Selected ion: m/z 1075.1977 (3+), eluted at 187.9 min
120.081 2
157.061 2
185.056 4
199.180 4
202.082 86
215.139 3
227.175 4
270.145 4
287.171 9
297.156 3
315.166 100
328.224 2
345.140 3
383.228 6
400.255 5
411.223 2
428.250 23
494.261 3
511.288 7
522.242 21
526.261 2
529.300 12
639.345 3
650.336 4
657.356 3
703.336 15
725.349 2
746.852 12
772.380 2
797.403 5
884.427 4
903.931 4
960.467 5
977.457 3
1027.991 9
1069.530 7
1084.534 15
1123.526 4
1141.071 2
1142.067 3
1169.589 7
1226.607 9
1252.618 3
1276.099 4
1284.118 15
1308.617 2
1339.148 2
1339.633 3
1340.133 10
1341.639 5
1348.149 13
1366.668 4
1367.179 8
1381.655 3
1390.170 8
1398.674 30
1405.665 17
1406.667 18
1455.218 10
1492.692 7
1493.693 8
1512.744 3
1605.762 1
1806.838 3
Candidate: SNLLTQDNGILTFSNLSPGQYYFKPM(+15.99)MK (0.55) / SNLLTQDNGILTFSNLSPGQYYFKPMM(+15.99)K (0.45)
Observed mass: 3222.571 Da
Annotation under the best match: 315.17 = b3 | 202.08 = b2 | 1398.67 = y24^2+ | 428.25 = b4 | 522.24 = y4 | 1406.67 = y11 isotope | 1405.67 = y11 | 1084.53 = y18^2+ | 1284.12 = y22^2+ | 703.34 = y11^2+ | 1348.15 = y23^2+ | 529.30 = b5 | 746.85 = y12^2+ | 1455.22 = y25^2+ | 1027.99 = y17^2+ | 1226.61 = y21^2+ | 287.17 = a3 | 1390.17 = y24-NH3^2+ | 1493.69 = y12 isotope | 1367.18 = y24-CH4SO^2+ isotope | 1492.69 = y12 | 1169.59 = y20^2+ | 511.29 = b5-H2O | 1069.53 = precursor-NH3^3+ | 960.47 = y7 | 400.26 = a4 | 797.40 = y6 | 650.34 = y5 | 903.93 = y15^2+ | 1366.67 = y24-CH4SO^2+ | 1123.53 = y8 | 185.06 = b2-NH3 | 227.18 = int(LL) | 199.18 = int(LL-CO) | 639.35 = b6-H2O | 1806.84 = y15 | 215.14 = int(LT) | 297.16 = b3-H2O | 977.46 = y16^2+ | 345.14 = int(TQD) | 657.36 = b6 | 1339.63 = y23-NH3^2+ | 411.22 = b4-NH3 | 1308.62 = y10 | 1141.07 = y19^2+ | 328.22 = int(LLT) | 772.38 = b7 | 120.08 = imm. F | 1339.15 = y23-H2O^2+

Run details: The specimen is from Homo sapiens. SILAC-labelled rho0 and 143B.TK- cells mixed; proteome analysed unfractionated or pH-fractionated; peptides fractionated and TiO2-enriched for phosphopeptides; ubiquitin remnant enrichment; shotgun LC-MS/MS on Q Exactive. Sample details: material: cells; strain: 143B.TK- and its rho0 derivative (mixed); method: SILAC labelling, Q Exactive; silac mix: rho0 cells versus parental 143B.TK- cells. The peptides come from proteins digested with trypsin. Precursors were fragmented using HCD.